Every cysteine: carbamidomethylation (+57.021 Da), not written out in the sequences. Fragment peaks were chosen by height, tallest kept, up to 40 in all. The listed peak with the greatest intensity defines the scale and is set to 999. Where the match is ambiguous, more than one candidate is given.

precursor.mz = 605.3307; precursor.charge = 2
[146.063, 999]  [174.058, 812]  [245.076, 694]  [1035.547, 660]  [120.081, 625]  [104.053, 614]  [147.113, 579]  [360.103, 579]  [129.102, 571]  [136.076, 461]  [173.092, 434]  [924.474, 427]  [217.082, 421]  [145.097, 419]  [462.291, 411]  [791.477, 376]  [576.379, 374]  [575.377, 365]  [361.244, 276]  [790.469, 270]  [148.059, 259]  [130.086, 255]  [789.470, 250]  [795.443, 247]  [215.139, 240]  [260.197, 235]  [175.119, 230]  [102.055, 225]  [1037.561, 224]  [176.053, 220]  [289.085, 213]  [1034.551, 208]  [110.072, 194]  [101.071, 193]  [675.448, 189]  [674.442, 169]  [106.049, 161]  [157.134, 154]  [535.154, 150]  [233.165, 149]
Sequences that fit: {"TAIESFALMVK": "high"}
Modified residues: none
Mass error: -0.5 ppm
Share of listed intensity explained: 29%
Protein: Guanine nucleotide exchange factor DBS (MCF2L, O15068)
Stretches of unproven order: T1-A2, I3-E4, S5-V10
Interpreted peaks:
147.113  y_1+
795.443  y_7+
1037.561  y_9+
173.092  b_2+
129.102  y_1-H2O+
130.086  y_1-NH3+
145.097  a_2+
102.055  imm. E
104.053  imm. M
120.081  imm. F

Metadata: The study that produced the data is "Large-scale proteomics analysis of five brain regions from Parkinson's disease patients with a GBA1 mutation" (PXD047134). Sampled organism(s): Homo sapiens. Non-targeted proteomics of post-mortem brain tissue from Parkinson's disease patients with a GBA1 mutation, idiopathic Parkinson's disease patients and matched controls. The study asks how protein levels and pathways differ between these groups across five brain regions. Sample conditions: material: brain tissue; clinical group: idiopathic Parkinson's disease. Protein digestion was performed with trypsin. Data were collected with HCD fragmentation on Q Exactive HF.